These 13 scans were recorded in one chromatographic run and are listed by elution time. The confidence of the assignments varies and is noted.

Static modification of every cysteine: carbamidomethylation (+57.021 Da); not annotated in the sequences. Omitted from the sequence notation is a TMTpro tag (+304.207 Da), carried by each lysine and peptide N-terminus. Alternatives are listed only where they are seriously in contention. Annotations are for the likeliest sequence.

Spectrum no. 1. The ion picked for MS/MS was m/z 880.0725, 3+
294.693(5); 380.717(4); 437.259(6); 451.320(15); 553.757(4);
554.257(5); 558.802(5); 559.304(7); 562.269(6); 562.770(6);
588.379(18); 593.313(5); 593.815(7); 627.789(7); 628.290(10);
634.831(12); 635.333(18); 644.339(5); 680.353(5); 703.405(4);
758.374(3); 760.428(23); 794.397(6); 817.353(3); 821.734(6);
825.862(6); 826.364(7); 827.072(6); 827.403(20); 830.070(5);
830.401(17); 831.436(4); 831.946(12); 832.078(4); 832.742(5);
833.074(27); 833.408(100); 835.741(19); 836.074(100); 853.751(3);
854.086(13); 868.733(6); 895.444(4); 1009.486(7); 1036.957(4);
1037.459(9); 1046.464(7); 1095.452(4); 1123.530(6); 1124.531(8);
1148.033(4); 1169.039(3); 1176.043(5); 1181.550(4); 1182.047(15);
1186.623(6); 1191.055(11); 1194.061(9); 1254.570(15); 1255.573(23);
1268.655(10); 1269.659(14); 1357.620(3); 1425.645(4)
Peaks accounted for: 451.320 (y1+ +K), 588.379 (y2+ +H), 294.693 (y2++), 703.405 (y3+ +D), 760.428 (y4+ +G), 380.717 (y4++), 437.259 (y5++ +I), 558.802 (y7++ +NE), 1036.957 (y15++), 680.353 (b4+), 794.397 (b5+ +N), 895.444 (b6+ +T), 1009.486 (b7+ +N), 1123.530 (b8+ +N), 1254.570 (b9+ +M), 593.313 (y8-H3PO4++), 559.304 (y7++ iso1), 593.815 (y8-H3PO4++ iso1), 1037.459 (y15++ iso1), 1124.531 (b8+ iso1)
Best hit: SSSNNTNNMTS[+79.9663]NEIGDHK
Assignment confidence: 0.95
Mods: phosphorylation on S11; Monoisotopic mass: 2637.1987 Da; Precursor mass error: -1.2 ppm; Bond coverage: 13 of 17; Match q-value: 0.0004; Protein: Nucleoside transporter 2 (PF3D7_0824400, Q8IB78); Measured neutral mass: 2637.196 Da

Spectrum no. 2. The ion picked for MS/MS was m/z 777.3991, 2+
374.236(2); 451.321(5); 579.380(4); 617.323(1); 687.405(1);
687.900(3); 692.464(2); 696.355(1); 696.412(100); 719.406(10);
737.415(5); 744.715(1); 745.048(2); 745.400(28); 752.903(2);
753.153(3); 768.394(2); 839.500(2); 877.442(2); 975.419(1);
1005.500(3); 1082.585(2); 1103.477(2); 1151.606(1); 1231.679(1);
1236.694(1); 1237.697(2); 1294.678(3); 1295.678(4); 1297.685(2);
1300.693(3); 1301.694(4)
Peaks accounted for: 451.321 (y1+ +K), 579.380 (y2+ +Q), 692.464 (y3+ +I), 839.500 (y4+ +M[+15.9949]), 1082.585 (y6+ +NE), 975.419 (b5+), 1103.477 (b6+ +Q), 617.323 (b3-H3PO4+), 877.442 (b5-H3PO4+), 1005.500 (b6-H3PO4+), 745.400 (p-CH4SO++), 768.394 (p-H2O++)
Best hit: S[+79.9663]NEM[+15.9949]IQK
Assignment confidence: 0.90
Mods: phosphorylation on S1 and oxidation on M4; Monoisotopic mass: 1552.7817 Da; Precursor mass error: +1.2 ppm; Bond coverage: 5 of 6; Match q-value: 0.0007; Protein: Mediator of RNA polymerase II transcription subunit 14 (PF3D7_0709300, Q8IBZ6); Measured neutral mass: 1552.784 Da

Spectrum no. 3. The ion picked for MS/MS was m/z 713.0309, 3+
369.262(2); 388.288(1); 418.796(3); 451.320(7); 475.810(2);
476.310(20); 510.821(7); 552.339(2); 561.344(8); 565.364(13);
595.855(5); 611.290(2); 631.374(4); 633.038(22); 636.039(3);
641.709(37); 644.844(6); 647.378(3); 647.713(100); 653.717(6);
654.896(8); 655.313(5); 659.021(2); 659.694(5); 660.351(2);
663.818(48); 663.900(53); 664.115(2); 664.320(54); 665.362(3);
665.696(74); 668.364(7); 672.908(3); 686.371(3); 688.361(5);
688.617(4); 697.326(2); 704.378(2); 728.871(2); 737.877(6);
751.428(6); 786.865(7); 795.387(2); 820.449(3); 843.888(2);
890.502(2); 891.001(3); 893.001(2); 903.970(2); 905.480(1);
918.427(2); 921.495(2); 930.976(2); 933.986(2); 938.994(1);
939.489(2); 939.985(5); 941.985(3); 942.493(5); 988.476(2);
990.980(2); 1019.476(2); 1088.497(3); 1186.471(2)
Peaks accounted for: 451.320 (y1+ +K), 565.364 (y2+ +N), 751.428 (y4+ +AD), 918.427 (y5+ +S[+79.9663]), 1019.476 (y6+ +T), 1186.471 (y7+ +S[+79.9663]), 369.262 (b1++ +K), 418.796 (b2++ +V), 476.310 (b3++ +D), 786.865 (b8++), 843.888 (b9++ +N), 820.449 (y5-H3PO4+), 921.495 (y6-H3PO4+), 1088.497 (y7-H3PO4+), 510.821 (b4-H3PO4++), 561.344 (b5-H3PO4++), 644.844 (b6-H3PO4++), 737.877 (b8-H3PO4++)
Best hit: KVDS[+79.9663]TS[+79.9663]ADNK
Assignment confidence: 0.99
Mods: phosphorylation on S4 and phosphorylation on S6; Monoisotopic mass: 2136.0687 Da; Precursor mass error: +1.0 ppm; Bond coverage: 8 of 9; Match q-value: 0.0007; Protein: Knob-associated histidine-rich protein (PF3D7_0202000, Q9TY99); Measured neutral mass: 2136.071 Da

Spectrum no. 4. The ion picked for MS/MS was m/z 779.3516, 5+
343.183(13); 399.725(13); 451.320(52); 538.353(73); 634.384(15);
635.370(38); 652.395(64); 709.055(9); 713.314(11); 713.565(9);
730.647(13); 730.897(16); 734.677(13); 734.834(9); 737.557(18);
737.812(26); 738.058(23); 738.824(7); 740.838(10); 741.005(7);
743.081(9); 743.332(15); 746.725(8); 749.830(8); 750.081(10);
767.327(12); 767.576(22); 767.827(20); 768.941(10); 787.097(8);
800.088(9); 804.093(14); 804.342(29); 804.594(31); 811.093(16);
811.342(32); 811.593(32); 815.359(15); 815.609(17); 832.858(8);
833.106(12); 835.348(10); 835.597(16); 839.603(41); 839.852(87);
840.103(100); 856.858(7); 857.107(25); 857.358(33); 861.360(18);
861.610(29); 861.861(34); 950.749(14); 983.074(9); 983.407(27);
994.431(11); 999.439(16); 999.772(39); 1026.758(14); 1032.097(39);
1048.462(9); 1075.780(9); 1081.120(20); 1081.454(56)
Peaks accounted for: 451.320 (y1+ +K), 538.353 (y2+ +S), 652.395 (y3+ +N), 994.431 (y22+++), 343.183 (b3++ +EHN), 399.725 (b4++ +I), 983.074 (b22+++), 1032.097 (b23+++ +F), 1081.120 (b24+++ +F), 634.384 (y3-H2O+), 635.370 (y3-NH3+), 983.407 (b22+++ iso1), 1081.454 (b24+++ iso1)
Best hit: EHNINTNQTHNNNNNHPHS[+79.9663]DDDFFNSK
Assignment confidence: 0.35
Other candidates: EHNINT[+79.9663]NQTHNNNNNHPHSDDDFFNSK, 0.35; EHNINTNQT[+79.9663]HNNNNNHPHSDDDFFNSK, 0.20
The doubt is over which residue is modified.
Protein: Ribonucleases P/MRP protein subunit POP1, putative (PF3D7_0709600, C0H4M3); Measured neutral mass: 3891.722 Da

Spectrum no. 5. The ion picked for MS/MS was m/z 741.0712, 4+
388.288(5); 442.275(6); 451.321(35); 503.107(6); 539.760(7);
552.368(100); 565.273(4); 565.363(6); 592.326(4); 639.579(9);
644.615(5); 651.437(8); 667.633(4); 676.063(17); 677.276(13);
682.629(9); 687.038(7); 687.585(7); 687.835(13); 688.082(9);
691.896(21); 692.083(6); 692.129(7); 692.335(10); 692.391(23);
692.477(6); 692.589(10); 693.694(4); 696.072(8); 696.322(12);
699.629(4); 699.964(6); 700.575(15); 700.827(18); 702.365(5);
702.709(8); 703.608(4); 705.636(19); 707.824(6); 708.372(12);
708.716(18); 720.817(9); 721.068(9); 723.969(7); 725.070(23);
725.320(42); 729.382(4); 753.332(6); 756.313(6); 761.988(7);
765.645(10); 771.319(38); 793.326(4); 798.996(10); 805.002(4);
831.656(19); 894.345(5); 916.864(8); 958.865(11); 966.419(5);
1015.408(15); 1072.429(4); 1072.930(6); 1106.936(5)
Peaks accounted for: 451.321 (y1+ +K), 552.368 (y2+ +T), 651.437 (y3+ +V), 442.275 (b1+ +H), 753.332 (b9++), 894.345 (b11++ +S[+79.9663]D), 958.865 (b12++ +E), 639.579 (b12+++), 1015.408 (b13++ +L), 677.276 (b13+++), 1072.429 (b14++ +N), 966.419 (b13-H3PO4++), 1106.936 (b15-H3PO4++), 1072.930 (b14++ iso1)
Best hit: HHYSNM[+15.9949]YHDS[+79.9663]DELNS[+79.9663]VTK
Assignment confidence: 0.45
Other candidates: HHY[+79.9663]SNM[+15.9949]YHDSDELNS[+79.9663]VTK, 0.25; HHYSNM[+15.9949]Y[+79.9663]HDSDELNS[+79.9663]VTK, 0.15
The doubt is over which residue is modified.
Protein: RING finger protein PFE0100w (PFE0100w, Q8I480); Measured neutral mass: 2960.256 Da

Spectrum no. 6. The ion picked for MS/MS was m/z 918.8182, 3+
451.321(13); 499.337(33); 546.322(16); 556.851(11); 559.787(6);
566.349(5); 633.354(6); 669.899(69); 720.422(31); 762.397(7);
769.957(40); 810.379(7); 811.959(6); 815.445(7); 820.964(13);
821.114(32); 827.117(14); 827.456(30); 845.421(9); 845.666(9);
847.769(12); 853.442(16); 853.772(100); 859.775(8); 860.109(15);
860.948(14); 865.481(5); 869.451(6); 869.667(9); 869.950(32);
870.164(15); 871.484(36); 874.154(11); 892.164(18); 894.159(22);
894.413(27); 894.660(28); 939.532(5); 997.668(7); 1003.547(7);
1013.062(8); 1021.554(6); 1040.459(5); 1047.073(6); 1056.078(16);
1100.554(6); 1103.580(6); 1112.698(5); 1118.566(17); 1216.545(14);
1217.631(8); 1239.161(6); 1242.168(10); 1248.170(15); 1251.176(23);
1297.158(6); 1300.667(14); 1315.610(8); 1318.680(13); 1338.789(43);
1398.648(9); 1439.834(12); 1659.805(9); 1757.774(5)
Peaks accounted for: 451.321 (y1+ +K), 997.668 (y3+ +NK), 499.337 (y3++), 1112.698 (y4+ +D), 556.851 (y4++), 1338.789 (y6+ +PE), 669.899 (y6++), 1439.834 (y7+ +T), 720.422 (y7++), 769.957 (y8++ +V), 1056.078 (y13++), 1216.545 (b8+), 1315.610 (b9+ +V), 1757.774 (b13+), 939.532 (y11-NH3++), 1047.073 (y13-H2O++), 546.322 (b3-H3PO4+), 633.354 (b4-H3PO4+), 762.397 (b5-H3PO4+), 1003.547 (b7-H3PO4+), 1118.566 (b8-H3PO4+), 1217.631 (b9-H3PO4+), 1318.680 (b10-H3PO4+), 1398.648 (b10-H2O+), 1659.805 (b13-H3PO4+), 1103.580 (b15-H3PO4++)
Best hit: S[+79.9663]ATSEQLDVTPEDNKK
Assignment confidence: 0.60
Other candidates: SAT[+79.9663]SEQLDVTPEDNKK, 0.20; SATS[+79.9663]EQLDVTPEDNKK, 0.15
The doubt is over which residue is modified.
Protein: SPRY domain-containing protein, putative (PF3D7_1014300, Q8IJQ2); Measured neutral mass: 2753.433 Da

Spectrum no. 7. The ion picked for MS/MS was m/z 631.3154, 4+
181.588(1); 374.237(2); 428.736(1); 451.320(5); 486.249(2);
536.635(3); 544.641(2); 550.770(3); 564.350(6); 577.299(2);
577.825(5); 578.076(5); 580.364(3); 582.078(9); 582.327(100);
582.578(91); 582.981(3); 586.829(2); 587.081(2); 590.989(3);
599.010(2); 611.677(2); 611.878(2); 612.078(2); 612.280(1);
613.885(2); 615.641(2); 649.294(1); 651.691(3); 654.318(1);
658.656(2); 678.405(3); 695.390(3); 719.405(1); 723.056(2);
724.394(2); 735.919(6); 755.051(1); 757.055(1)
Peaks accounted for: 451.320 (y1+ +K), 580.364 (y2+ +E), 695.390 (y3+ +D), 564.350 (y4++ +K), 613.885 (y5++ +V), 678.405 (y6++ +E), 735.919 (y7++ +D), 536.635 (y8+++ +H), 590.989 (y9+++ +Y), 654.318 (b3-H3PO4+), 649.294 (b8-H3PO4++)
Best hit: S[+79.9663]LS[+79.9663]YHDEVKDEK
Assignment confidence: 0.80
Other candidates: S[+79.9663]LSY[+79.9663]HDEVKDEK, 0.05
The doubt is over which residue is modified.
Protein: Uncharacterized protein (PF3D7_1464500, Q8IKJ2); Measured neutral mass: 2521.232 Da

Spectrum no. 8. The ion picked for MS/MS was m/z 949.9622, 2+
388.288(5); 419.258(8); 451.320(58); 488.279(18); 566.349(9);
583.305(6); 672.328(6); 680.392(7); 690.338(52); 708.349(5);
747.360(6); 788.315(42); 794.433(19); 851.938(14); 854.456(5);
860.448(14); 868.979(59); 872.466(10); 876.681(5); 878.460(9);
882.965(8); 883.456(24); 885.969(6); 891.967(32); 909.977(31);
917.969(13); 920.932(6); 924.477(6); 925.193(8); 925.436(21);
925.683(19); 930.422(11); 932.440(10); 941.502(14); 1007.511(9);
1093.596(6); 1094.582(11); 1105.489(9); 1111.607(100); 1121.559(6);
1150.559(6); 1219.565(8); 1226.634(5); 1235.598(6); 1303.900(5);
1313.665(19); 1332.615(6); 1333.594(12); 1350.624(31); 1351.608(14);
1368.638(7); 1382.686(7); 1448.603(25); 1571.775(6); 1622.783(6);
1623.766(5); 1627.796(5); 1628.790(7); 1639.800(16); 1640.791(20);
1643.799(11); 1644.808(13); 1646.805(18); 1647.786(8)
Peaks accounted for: 451.320 (y1+ +K), 566.349 (y2+ +D), 680.392 (y3+ +N), 794.433 (y4+ +N), 941.502 (y5+ +F), 1111.607 (y7+ +GI), 1226.634 (y8+ +D), 1313.665 (y9+ +S), 419.258 (b1+ +N), 788.315 (b4+ +S[+79.9663]SD), 1105.489 (b7+ +GIF), 1448.603 (b10+ +NND), 924.477 (y5-NH3+), 1093.596 (y7-H2O+), 1094.582 (y7-NH3+), 1382.686 (y10-H3PO4+), 488.279 (b2-H3PO4+), 690.338 (b4-H3PO4+), 747.360 (b5-H3PO4+), 860.448 (b6-H3PO4+), 1007.511 (b7-H3PO4+), 1121.559 (b8-H3PO4+), 1235.598 (b9-H3PO4+), 1350.624 (b10-H3PO4+)
Best hit: NS[+79.9663]SDGIFNNDK
Assignment confidence: 0.98
Mods: phosphorylation on S2; Monoisotopic mass: 1897.9068 Da; Precursor mass error: +1.6 ppm; Bond coverage: 9 of 10; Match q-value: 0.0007; Protein: Major facilitator superfamily domain-containing protein, putative (PF3D7_1440800, Q8IL62); Measured neutral mass: 1897.910 Da

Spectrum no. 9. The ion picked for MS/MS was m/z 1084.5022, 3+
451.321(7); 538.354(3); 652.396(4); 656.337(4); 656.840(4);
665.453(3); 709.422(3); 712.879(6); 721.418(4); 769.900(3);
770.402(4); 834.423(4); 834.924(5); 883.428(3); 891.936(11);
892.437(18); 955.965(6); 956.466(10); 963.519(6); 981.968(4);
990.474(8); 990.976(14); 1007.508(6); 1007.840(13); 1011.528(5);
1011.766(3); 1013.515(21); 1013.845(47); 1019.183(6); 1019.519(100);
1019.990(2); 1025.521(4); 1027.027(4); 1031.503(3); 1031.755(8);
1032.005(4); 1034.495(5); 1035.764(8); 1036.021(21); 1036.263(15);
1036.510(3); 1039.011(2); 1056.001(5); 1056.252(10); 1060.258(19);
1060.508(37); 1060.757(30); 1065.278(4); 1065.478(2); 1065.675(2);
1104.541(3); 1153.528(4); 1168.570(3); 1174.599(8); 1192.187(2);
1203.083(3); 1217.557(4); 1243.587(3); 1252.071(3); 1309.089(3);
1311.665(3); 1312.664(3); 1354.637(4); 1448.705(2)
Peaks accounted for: 451.321 (y1+ +K), 538.354 (y2+ +S), 652.396 (y3+ +N), 709.422 (b3+ +QYI), 1174.599 (b7+), 1311.665 (b8+ +H), 656.337 (b8++), 712.879 (b9++ +I), 769.900 (b10++ +N), 834.423 (b11++ +E), 891.936 (b12++ +D), 955.965 (b13++ +Q), 721.418 (y4-H3PO4+), 963.519 (y6-H3PO4+), 883.428 (b12-NH3++), 990.474 (b14-H3PO4++), 656.840 (b8++ iso1), 770.402 (b10++ iso1), 834.924 (b11++ iso1), 892.437 (b12++ iso1), 956.466 (b13++ iso1), 990.976 (b14-H3PO4++ iso1), 1312.664 (b8+ iso1)
Best hit: QYITSNYHINEDQS[+79.9663]INQS[+79.9663]NSK
Assignment confidence: 0.98
Mods: phosphorylation on S14 and phosphorylation on S18; Monoisotopic mass: 3250.4830 Da; Precursor mass error: +0.5 ppm; Bond coverage: 11 of 20; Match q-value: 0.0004; Protein: Uncharacterized protein (PF3D7_1308400, C0H5A6); Measured neutral mass: 3250.485 Da

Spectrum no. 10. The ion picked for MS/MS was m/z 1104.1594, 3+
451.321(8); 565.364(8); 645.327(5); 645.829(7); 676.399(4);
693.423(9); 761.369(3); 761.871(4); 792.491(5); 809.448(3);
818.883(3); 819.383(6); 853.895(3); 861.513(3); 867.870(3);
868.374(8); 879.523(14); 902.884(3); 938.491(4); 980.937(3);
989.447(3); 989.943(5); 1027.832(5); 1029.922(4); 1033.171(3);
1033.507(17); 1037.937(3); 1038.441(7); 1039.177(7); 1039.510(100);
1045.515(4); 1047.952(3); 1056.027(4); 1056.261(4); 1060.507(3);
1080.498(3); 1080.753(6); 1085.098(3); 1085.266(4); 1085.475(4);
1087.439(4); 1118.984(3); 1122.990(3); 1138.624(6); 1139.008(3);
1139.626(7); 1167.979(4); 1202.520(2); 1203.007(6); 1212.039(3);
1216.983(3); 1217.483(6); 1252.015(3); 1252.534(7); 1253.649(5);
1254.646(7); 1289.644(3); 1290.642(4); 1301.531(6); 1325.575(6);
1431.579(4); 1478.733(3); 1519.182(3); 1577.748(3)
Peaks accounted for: 451.321 (y1+ +K), 565.364 (y2+ +N), 693.423 (y3+ +Q), 792.491 (y4+ +V), 879.523 (y5+ +S), 1138.624 (y7+ +CV), 1253.649 (y8+ +D), 809.448 (b4+), 938.491 (b5+ +E), 1289.644 (b8+ +HVD), 645.327 (b8++), 867.870 (b11++ +S[+79.9663]YD), 676.399 (y3-NH3+), 861.513 (y5-H2O+), 1202.520 (y18-H3PO4++), 761.369 (b10-H3PO4++), 818.883 (b11-H3PO4++), 1037.937 (b15-H3PO4++), 645.829 (b8++ iso1), 761.871 (b10-H3PO4++ iso1), 819.383 (b11-H3PO4++ iso1), 1038.441 (b15-H3PO4++ iso1), 1139.626 (y7+ iso1), 1254.646 (y8+ iso1), 1290.642 (b8+ iso1)
Best hit: LYNNEHVDS[+79.9663]YDS[+79.9663]GVDCVSVQNK
Assignment confidence: 0.98
Mods: phosphorylation on S9 and phosphorylation on S12; Monoisotopic mass: 3309.4547 Da; Precursor mass error: +0.5 ppm; Bond coverage: 11 of 21; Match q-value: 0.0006; Protein: Polyadenylate-binding protein-interacting protein 1, putative (PF3D7_1107300, Q8IIS9); Measured neutral mass: 3309.456 Da

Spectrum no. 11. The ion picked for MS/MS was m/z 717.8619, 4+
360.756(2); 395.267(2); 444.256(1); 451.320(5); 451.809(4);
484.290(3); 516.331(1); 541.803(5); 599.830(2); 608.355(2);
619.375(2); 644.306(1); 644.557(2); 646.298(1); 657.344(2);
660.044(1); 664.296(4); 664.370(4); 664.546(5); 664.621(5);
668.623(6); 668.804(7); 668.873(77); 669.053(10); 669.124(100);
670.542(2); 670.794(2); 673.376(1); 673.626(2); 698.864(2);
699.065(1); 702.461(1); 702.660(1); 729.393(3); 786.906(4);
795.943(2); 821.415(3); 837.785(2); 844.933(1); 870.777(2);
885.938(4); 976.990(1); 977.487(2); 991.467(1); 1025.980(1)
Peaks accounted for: 451.320 (y1+ +K), 360.756 (y3++ +LR), 444.256 (y4++ +S[+79.9663]), 484.290 (b3++ +DKD), 541.803 (b4++ +D), 729.393 (b7++ +FID), 786.906 (b8++ +D), 991.467 (b11++ +S[+79.9663]EI), 395.267 (y4-H3PO4++), 451.809 (y5-H3PO4++), 516.331 (y6-H3PO4++), 599.830 (y7-H3PO4++), 657.344 (y8-H3PO4++), 844.933 (y11-H3PO4++), 821.415 (b9-H3PO4++), 885.938 (b10-H3PO4++), 1025.980 (b12-H3PO4++)
Best hit: DKDDFIDDS[+79.9663]EIS[+79.9663]LRK
Assignment confidence: 0.90
Mods: phosphorylation on S9 and phosphorylation on S12; Monoisotopic mass: 2867.4177 Da; Precursor mass error: +0.3 ppm; Bond coverage: 7 of 14; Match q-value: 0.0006; Protein: Transcription elongation factor SPT6, putative (PF3D7_1406200, Q8IM32); Measured neutral mass: 2867.418 Da

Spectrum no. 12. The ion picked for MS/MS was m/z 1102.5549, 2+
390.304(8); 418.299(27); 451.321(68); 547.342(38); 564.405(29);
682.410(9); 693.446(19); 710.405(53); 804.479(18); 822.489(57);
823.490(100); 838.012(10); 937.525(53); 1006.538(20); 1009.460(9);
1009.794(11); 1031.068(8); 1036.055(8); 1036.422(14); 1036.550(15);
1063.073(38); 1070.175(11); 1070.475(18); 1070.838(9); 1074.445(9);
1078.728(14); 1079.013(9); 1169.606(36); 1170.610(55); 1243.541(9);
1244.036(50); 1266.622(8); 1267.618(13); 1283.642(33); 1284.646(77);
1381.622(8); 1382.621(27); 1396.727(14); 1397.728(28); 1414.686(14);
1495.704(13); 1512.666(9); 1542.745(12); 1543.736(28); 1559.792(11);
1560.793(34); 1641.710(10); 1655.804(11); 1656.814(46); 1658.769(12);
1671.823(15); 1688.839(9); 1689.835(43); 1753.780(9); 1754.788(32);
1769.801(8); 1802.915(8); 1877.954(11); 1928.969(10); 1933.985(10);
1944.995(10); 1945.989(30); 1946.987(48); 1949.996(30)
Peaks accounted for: 451.321 (y1+ +K), 564.405 (y2+ +I), 693.446 (y3+ +E), 822.489 (y4+ +E), 1381.622 (y8+), 418.299 (b1+ +I), 547.342 (b2+ +E), 710.405 (b3+ +Y), 823.490 (b4+ +I), 937.525 (b5+ +N), 1382.621 (b8+ +YS[+79.9663]D), 1753.780 (b11+ +EEI), 804.479 (y4-H2O+), 1006.538 (y6-H3PO4+), 1283.642 (y8-H3PO4+), 1396.727 (y9-H3PO4+), 1559.792 (y10-H3PO4+), 1688.839 (y11-H3PO4+), 1769.801 (y11-NH3+), 1169.606 (b7-H3PO4+), 1284.646 (b8-H3PO4+), 1655.804 (b11-H3PO4+), 390.304 (a1+), 682.410 (a3+)
Best hit: IEYINYS[+79.9663]DEEIK
Assignment confidence: 0.99
Mods: phosphorylation on S7; Monoisotopic mass: 2203.0947 Da; Precursor mass error: +0.3 ppm; Bond coverage: 9 of 11; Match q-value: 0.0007; Protein: Cytochrome b5, putative (PF3D7_1232300, Q8I599); Measured neutral mass: 2203.095 Da

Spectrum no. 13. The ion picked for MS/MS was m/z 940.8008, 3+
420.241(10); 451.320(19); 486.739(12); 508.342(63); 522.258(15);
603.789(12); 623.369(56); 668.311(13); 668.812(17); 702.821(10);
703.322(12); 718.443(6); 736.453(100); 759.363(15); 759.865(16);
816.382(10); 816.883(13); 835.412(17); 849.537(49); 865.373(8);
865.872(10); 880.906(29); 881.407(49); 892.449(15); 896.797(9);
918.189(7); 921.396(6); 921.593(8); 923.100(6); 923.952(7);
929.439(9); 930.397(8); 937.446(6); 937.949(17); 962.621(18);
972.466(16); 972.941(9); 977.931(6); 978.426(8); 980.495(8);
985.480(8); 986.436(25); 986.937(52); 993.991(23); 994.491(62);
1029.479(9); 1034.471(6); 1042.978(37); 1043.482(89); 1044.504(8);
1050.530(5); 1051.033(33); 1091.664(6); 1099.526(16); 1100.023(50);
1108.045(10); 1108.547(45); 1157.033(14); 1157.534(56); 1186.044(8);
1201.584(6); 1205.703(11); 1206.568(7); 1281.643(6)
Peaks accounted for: 451.320 (y1+ +K), 508.342 (y2+ +G), 623.369 (y3+ +D), 736.453 (y4+ +L), 849.537 (y5+ +I), 962.621 (y6+ +L), 1091.664 (y7+ +E), 1205.703 (y8+ +N), 420.241 (b1+ +D), 835.412 (b5+), 972.466 (b6+ +H), 486.739 (b6++), 522.258 (b7++ +A), 1206.568 (b8+ +Y), 603.789 (b8++), 668.311 (b9++ +E), 865.373 (b12++ +S[+79.9663]LN), 986.436 (b14++ +EL), 1042.978 (b15++ +I), 1099.526 (b16++ +L), 1157.033 (b17++ +D), 718.443 (y4-H2O+), 702.821 (b10-H3PO4++), 759.363 (b11-H3PO4++), 816.382 (b12-H3PO4++), 880.906 (b13-H3PO4++), 937.446 (b14-H3PO4++), 977.931 (b14-NH3++), 993.991 (b15-H3PO4++), 1034.471 (b15-NH3++), 1050.530 (b16-H3PO4++), 1108.045 (b17-H3PO4++), 668.812 (b9++ iso1), 703.322 (b10-H3PO4++ iso1), 759.865 (b11-H3PO4++ iso1), 816.883 (b12-H3PO4++ iso1), 865.872 (b12++ iso1), 881.407 (b13-H3PO4++ iso1), 978.426 (b14-NH3++ iso1), 986.937 (b14++ iso1), 1043.482 (b15++ iso1)
Best hit: DATNEHAYES[+79.9663]LNELILDGK
Assignment confidence: 0.99
Mods: phosphorylation on S10; Monoisotopic mass: 2819.3876 Da; Precursor mass error: -2.5 ppm; Bond coverage: 14 of 18; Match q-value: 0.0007; Protein: Acidic leucine-rich nuclear phosphoprotein 32-related protein (PF14_0257, Q8ILI6); Measured neutral mass: 2819.381 Da

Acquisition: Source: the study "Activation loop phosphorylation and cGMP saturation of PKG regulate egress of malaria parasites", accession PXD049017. The sample was obtained from Plasmodium falciparum 3D7. enzyme=trypsin. Instrument and fragmentation method: Orbitrap Eclipse, CID.